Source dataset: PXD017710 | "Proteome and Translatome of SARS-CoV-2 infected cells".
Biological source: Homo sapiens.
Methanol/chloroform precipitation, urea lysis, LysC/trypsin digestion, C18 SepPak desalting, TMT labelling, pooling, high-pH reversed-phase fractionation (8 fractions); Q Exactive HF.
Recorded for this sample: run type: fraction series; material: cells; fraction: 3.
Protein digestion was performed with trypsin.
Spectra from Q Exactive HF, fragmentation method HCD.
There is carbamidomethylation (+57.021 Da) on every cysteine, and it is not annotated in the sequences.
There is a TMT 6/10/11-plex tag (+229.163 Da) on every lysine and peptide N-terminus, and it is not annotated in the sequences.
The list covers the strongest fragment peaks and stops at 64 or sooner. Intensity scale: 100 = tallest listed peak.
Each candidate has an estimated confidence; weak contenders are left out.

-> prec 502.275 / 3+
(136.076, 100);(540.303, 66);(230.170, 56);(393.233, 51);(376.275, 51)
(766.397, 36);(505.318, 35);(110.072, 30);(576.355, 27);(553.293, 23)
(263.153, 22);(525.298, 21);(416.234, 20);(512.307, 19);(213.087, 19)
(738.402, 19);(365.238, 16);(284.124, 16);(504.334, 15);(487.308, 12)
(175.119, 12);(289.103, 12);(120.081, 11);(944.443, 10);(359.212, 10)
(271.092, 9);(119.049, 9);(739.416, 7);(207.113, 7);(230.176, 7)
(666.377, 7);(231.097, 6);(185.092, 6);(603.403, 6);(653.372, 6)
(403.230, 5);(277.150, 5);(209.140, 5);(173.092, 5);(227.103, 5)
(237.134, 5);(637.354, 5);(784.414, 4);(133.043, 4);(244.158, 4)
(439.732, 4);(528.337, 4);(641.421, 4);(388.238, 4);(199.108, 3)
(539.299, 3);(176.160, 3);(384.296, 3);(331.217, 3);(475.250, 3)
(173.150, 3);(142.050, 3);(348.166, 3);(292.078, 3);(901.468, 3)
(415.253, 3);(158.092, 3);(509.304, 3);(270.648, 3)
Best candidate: YFPEYAEK (0.99)
Modified residues: only the fixed ones
Calculated mass: 1503.8015 Da
Intensity explained: 59%
Cleavages seen: 7 of 7
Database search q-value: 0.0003
Protein: Omega-amidase NIT2 (NIT2, Q9NQR4)
Precursor neutral mass: 1503.803 Da
Residues the ladder does not order: none
Identified fragments: 376.28 y1 +K, 505.32 y2 +E, 576.36 y3 +A, 739.42 y4 +Y, 393.23 b1 +Y, 540.30 b2 +F, 637.35 b3 +P, 766.40 b4 +E, 487.31 y2-18, 244.16 y2-18^2, 365.24 a1, 512.31 a2, 738.40 a4, 199.11 int. PE-28, 227.10 int. PE, 120.08 imm(F), 136.08 imm(Y), 230.17 tag ion